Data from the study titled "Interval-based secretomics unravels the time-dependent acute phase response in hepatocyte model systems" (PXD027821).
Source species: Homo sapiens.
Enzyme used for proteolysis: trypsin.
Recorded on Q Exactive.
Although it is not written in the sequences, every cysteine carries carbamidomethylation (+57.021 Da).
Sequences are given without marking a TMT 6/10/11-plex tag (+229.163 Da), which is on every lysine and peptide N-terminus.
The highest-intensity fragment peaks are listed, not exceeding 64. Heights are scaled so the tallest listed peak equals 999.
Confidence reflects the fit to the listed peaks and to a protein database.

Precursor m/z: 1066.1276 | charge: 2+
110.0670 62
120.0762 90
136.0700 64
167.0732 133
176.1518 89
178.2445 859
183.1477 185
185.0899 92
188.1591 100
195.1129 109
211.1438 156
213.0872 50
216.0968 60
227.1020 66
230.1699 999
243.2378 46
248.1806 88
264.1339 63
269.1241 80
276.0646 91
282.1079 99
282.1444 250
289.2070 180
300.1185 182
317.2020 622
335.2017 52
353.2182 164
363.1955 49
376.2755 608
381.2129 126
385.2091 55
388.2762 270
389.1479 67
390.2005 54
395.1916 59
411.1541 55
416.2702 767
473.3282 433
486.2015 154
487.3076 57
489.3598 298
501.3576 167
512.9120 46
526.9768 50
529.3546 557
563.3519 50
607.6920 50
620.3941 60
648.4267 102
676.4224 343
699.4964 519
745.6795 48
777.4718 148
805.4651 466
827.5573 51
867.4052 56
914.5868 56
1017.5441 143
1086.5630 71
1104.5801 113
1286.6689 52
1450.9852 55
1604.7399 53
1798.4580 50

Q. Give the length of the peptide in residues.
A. The peptide is 15 residues long.

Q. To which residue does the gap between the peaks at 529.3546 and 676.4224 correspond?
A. The gap amounts to 147.0678; the matching residue is phenylalanine (F) at residue mass 147.0684.

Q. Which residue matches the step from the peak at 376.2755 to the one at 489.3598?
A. Observed difference: 113.0843. Matching residue: leucine or isoleucine (L/I). Residue mass: 113.0841.

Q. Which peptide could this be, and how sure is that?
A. SVIFEPDSISQPIIK [very strong]

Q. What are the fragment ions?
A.
- 183.1477: int. PI-CO
- 185.0899: int. PD-CO
- 211.1438: int. PI
- 213.0872: int. PD
- 216.0968: int. SQ
- 227.1020: int. EP
- 230.1699: intact tag
- 282.1079: int. PDS-H2O
- 289.2070: a1
- 300.1185: int. PDS
- 317.2020: b1
- 376.2755: y1
- 388.2762: a2
- 390.2005: int. IFE
- 416.2702: b2
- 489.3598: y2
- 501.3576: a3
- 529.3546: b3
- 648.4267: a4
- 676.4224: b4
- 699.4964: y4
- 777.4718: a5
- 805.4651: b5
- 827.5573: y5
- 914.5868: y6
- 1017.5441: b7
- 1086.5630: b8-H2O
- 1104.5801: b8